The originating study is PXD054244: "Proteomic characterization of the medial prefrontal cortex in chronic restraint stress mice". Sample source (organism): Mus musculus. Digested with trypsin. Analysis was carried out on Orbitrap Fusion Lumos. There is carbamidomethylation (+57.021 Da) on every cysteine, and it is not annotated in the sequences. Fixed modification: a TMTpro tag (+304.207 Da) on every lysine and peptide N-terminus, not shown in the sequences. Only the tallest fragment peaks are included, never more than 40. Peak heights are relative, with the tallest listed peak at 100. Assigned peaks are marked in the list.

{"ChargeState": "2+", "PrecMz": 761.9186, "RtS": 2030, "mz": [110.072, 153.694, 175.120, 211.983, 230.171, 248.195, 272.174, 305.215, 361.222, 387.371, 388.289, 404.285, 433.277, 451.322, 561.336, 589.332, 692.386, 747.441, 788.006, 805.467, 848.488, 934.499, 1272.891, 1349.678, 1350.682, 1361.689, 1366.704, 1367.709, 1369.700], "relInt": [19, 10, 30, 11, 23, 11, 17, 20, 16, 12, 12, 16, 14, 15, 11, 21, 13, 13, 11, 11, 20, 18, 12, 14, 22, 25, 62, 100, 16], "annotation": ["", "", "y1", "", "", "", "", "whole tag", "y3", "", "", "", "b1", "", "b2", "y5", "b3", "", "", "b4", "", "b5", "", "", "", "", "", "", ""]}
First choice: QQMIEVEVSR - 0.99
Cleavages seen: 7 of 9
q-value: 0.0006
Protein: Microtubule cross-linking factor 1 (Mtcl1, Q3UHU5)
Taxon: Mus musculus
Precursor neutral mass: 1521.823 Da
Residues whose order the peaks leave open: V6-E7, V8-S9